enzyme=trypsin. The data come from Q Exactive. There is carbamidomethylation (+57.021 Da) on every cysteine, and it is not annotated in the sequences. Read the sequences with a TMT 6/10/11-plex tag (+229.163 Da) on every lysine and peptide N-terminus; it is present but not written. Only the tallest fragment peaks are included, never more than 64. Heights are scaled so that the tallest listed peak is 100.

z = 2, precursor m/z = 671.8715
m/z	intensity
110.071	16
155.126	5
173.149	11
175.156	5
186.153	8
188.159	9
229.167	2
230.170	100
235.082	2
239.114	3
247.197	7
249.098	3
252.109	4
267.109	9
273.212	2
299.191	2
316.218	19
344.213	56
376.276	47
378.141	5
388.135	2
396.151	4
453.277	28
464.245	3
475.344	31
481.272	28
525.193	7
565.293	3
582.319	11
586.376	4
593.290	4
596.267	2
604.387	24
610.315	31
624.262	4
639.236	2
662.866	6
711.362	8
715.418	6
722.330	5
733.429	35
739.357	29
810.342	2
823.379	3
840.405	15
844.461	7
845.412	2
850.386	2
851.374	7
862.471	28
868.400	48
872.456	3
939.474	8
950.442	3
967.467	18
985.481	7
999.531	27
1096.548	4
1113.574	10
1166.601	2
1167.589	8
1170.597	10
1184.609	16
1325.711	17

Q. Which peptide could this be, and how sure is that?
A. NHEEEVK - high

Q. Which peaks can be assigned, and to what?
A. 230.170 is whole tag; 344.213 is b1; 868.400 is b5; 376.276 is y1; 733.429 is y4; 610.315 is b3; 475.344 is y2; 739.357 is b4; 862.471 is y5; 481.272 is b2; 453.277 is a2; 999.531 is y6; 604.387 is y3; 316.218 is a1; 967.467 is b6; 110.071 is immonium H; 840.405 is a5; 582.319 is a3; 267.109 is internal HE; 711.362 is a4; 939.474 is a6; 851.374 is b5-NH3; 525.193 is internal HEEE; 844.461 is y5-H2O; 715.418 is y4-H2O; 662.866 is precursor-H2O++; 722.330 is b4-NH3; 378.141 is internal HEE-H2O; 586.376 is y3-H2O; 396.151 is internal HEE; 593.290 is b3-NH3; 239.114 is internal HE-CO; 249.098 is internal HE-H2O; 950.442 is b6-NH3; 464.245 is b2-NH3; 850.386 is b5-H2O; 388.135 is internal EEE

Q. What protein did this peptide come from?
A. Keratin, type I cytoskeletal 18 (KRT18, P05783), residues 216 to 222.

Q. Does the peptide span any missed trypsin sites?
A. None were missed.

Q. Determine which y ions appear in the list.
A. y1, y2, y3, y4, y5 and y6.

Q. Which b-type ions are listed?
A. b1, b2, b3, b4, b5 and b6.